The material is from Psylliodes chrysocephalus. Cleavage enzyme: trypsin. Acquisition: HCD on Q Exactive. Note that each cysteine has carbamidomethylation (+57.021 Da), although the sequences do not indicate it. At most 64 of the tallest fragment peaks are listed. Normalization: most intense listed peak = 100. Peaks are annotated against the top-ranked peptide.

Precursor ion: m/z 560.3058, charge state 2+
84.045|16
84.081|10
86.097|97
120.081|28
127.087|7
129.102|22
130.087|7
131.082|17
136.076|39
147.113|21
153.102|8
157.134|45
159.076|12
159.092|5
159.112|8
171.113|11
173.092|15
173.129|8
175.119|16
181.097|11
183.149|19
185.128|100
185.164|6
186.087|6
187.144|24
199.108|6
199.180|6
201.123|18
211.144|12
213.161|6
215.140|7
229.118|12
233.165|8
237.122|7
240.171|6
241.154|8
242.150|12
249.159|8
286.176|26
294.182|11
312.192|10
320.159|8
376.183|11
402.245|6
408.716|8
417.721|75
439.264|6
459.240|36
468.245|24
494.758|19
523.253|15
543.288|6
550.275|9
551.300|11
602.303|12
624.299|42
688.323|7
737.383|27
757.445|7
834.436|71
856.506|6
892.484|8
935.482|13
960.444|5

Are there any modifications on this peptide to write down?
None.

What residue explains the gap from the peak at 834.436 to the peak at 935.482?
The gap is 101.046, which matches threonine (T), residue mass 101.048.

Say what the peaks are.
147.113 [y1 +K], 376.183 [y3 +ND], 523.253 [y4 +F], 624.299 [y5 +T], 737.383 [y6 +L], 834.436 [y7 +P], 417.721 [y7^2], 935.482 [y8 +T], 468.245 [y8^2], 185.128 [b2 +LA], 286.176 [b3 +T], 129.102 [y1-18], 130.087 [y1-17], 408.716 [y7-18^2], 459.240 [y8-18^2], 494.758 [y9-18^2], 157.134 [a2], 551.300 [prec-18^2], 171.113 [internal TP-28], 173.092 [internal AT], 181.097 [internal TP-18], 183.149 [internal PL-28], 187.144 [internal LT-28], 199.108 [internal TP], 211.144 [internal PL], 215.140 [internal LT], 294.182 [internal TPL-18], 312.192 [internal TPL], 84.081 [immonium K-17], 86.097 [immonium L/I], 120.081 [immonium F]

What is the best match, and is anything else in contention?
LATPLTFNDK
Confidence in the match: very strong, 99%
Alternatives: none

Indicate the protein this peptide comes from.
Peptidase S1 domain-containing protein (PSYICH_LOCUS12785, A0A9P0D593), residues 140 to 149.

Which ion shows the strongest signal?
m/z 185.128 = b2; the first 2 residues (LA), charge 1+.

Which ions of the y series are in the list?
y1, y3, y4, y5, y6, y7 and y8.

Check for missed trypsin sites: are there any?
None.